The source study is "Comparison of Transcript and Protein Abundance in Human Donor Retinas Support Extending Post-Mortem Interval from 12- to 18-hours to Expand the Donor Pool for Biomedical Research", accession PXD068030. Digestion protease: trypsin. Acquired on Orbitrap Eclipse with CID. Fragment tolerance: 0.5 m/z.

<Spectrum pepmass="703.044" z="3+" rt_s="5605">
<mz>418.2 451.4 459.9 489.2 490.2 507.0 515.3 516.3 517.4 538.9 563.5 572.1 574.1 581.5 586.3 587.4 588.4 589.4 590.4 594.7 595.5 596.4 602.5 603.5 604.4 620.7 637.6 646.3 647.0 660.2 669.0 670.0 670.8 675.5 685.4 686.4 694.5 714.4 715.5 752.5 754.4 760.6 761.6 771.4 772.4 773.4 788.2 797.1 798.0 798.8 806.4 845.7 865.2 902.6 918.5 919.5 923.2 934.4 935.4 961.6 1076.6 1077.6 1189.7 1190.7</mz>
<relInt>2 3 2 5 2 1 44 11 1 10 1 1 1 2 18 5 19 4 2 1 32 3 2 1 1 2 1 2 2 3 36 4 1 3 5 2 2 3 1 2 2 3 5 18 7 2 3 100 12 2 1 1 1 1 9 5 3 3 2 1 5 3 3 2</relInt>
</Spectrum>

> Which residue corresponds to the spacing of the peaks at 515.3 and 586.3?
A difference of 71.0 is observed; it matches alanine (A), residue mass 71.0.

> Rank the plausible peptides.
(tmtpro)-ALVPFEDLFGQAPGGER
Confidence: high

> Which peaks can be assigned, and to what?
797.1 [b12^2+], 515.3 [y5], 669.0 [b9^2+], 595.5 [b8^2+], 588.4 [b3], 771.4 [y8], 586.3 [y6], 538.9 [b7^2+], 918.5 [y9], 772.4 [y8 isotope], 761.6 [b11^2+], 489.2 [b2], 1076.6 [b7], 919.5 [y9 isotope], 685.4 [b4], 587.4 [y6 isotope], 589.4 [b3 isotope], 714.4 [y7], 760.6 [y14^2+], 1189.7 [b8], 1077.6 [b7 isotope], 686.4 [b4 isotope], 459.9 [y9^2+], 490.2 [b2 isotope], 1190.7 [b8 isotope], 715.5 [y7 isotope]

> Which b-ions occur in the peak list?
b2, b3, b4, b7, b8, b9, b11 and b12.

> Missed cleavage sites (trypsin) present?
It has none.

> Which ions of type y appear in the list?
y5, y6, y7, y8, y9 and y14.